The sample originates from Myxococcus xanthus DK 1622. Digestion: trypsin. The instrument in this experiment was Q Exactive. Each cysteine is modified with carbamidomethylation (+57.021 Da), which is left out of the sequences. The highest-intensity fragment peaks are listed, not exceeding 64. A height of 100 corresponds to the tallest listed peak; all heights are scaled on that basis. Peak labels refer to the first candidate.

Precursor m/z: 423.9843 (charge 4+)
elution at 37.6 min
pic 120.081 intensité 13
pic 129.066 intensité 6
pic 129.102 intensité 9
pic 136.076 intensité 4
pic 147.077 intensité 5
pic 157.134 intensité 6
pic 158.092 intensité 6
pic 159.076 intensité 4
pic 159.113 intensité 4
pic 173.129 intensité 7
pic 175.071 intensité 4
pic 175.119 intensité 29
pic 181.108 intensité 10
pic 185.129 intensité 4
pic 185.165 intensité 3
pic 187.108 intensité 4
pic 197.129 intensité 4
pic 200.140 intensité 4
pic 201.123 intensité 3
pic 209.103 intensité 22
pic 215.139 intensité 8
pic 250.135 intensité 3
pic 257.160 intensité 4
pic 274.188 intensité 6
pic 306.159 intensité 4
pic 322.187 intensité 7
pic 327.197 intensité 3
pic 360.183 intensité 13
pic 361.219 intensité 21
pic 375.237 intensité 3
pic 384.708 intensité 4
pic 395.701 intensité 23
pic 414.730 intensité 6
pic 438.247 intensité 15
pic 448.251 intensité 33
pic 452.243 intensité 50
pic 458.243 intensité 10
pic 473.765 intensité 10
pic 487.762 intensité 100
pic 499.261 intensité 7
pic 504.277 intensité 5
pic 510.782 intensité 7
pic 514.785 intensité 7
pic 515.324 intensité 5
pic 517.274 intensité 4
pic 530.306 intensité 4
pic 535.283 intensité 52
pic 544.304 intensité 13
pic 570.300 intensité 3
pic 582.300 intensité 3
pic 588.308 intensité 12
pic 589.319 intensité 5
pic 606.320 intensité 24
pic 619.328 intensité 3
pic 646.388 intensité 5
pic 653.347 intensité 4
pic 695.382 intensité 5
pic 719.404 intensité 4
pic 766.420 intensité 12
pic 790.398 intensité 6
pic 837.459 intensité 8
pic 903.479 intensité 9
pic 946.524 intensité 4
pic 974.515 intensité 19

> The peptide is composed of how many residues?
It contains 17 residues.

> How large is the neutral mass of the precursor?
The m/z less the proton mass (1.00728), all multiplied by 4, is 1691.908 Da.

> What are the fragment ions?
175.119 y1 +R, 274.188 y2 +V, 361.219 y3 +S, 448.251 y4 +S, 535.283 y5 +S, 606.320 y6 +A, 719.404 y7 +L, 209.103 b2 +HA, 360.183 b7 2+, 790.398 b8 +A, 395.701 b8 2+, 903.479 b9 +L, 452.243 b9 2+, 974.515 b10 +A, 487.762 b10 2+, 544.304 b11 2+ +L, 158.092 y1-NH3, 257.160 y2-NH3, 517.274 y5-H2O, 588.308 y6-H2O, 181.108 a2, 946.524 a10, 147.077 int SS-CO, 157.134 int AL-CO, 159.076 int AS, 159.113 int SV-CO, 175.071 int SS, 185.129 int AL, 187.108 int SV

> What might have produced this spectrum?
HAAARPDALALASSSVR - confident

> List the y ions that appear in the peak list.
y1, y2, y3, y4, y5, y6 and y7.

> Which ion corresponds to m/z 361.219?
m/z 361.219: y3, the last 3 residues (SVR), charge 1+.

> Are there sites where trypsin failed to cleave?
Missed cleavages: none.